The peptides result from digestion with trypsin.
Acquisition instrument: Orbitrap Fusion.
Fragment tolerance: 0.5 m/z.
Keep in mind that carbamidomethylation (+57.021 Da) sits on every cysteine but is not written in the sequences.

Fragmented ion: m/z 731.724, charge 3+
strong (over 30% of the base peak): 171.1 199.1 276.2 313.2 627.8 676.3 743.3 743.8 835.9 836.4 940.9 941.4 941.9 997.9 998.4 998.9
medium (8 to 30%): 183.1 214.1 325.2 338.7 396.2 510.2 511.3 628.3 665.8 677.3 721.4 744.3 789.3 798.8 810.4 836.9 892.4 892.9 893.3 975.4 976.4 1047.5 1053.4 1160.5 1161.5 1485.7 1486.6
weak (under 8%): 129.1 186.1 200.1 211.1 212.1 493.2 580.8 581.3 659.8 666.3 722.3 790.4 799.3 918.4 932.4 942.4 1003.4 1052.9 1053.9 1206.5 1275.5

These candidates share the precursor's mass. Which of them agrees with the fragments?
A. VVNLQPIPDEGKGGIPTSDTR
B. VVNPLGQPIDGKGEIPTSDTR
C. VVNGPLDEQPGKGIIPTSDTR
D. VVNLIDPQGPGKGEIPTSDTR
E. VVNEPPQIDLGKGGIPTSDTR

B. b and y ions that find a matching peak: 10 for A, 18 for B, 10 for C, 15 for D and 9 for E.

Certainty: confident, 99%
Explained peaks: y18++ = 941.4; y6 = 676.3; a2 = 171.1; y14++ = 743.3; y19++ = 998.4; b2 = 199.1; y16++ = 835.9; y2 = 276.2; y18+++ = 627.8; b3 = 313.2; y19+++ = 665.8; y17++ = 892.4; y9 = 975.4; y11 = 1160.5; y14 = 1485.7; y6 M+1 = 677.3; y9 M+1 = 976.4; y14 M+1 = 1486.6; y7 = 789.3; y20++ = 1047.5; y11 M+1 = 1161.5; y6++ = 338.7; y11++ = 581.3; y7 M+1 = 790.4; y8 = 918.4